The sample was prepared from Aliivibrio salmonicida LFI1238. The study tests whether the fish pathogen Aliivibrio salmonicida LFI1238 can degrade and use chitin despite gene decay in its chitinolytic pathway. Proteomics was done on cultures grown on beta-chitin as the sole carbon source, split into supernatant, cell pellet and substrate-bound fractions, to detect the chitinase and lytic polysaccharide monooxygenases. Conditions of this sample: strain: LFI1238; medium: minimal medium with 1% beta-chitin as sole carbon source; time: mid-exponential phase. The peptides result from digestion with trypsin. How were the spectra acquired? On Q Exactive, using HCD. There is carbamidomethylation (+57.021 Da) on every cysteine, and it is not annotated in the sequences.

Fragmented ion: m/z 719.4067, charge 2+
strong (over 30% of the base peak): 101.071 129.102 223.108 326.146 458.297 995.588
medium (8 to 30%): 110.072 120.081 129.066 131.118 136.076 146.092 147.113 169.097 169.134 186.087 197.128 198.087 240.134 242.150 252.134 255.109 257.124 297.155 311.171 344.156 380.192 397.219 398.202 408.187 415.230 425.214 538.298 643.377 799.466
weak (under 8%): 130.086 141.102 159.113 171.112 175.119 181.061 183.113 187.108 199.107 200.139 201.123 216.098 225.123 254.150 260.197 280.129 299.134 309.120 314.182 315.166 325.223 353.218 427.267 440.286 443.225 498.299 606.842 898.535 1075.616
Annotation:
101.071,a2
129.066,b2
129.102,y1-H2O
130.086,y1-NH3
147.113,y1
159.113,int SV-CO
169.097,int SV-H2O
169.134,int VP-CO
171.112,int PT-CO
186.087,int GQ
187.108,int SV
197.128,int VP
198.087,int QS-H2O
199.107,int PT
216.098,int QS
254.150,int PVG
257.124,b3
260.197,y2
297.155,int QSV-H2O
315.166,int QSV
326.146,b4-H2O
344.156,b4
353.218,int VPVG
415.230,a5
425.214,b5-H2O
440.286,y4-H2O
443.225,b5
458.297,y4
498.299,y10(2+)
538.298,int PVGVGQ
643.377,y6
799.466,y8
898.535,y9
995.588,y10
Call: AGQSVPVGVGQPTLK (0.99)
Modified residues: none
Mass error: +0.1 ppm
Intensity explained: 65%
Backbone bonds with an ion: 10 of 14
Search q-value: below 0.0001
Organism: Aliivibrio salmonicida
Observed mass: 1436.799 Da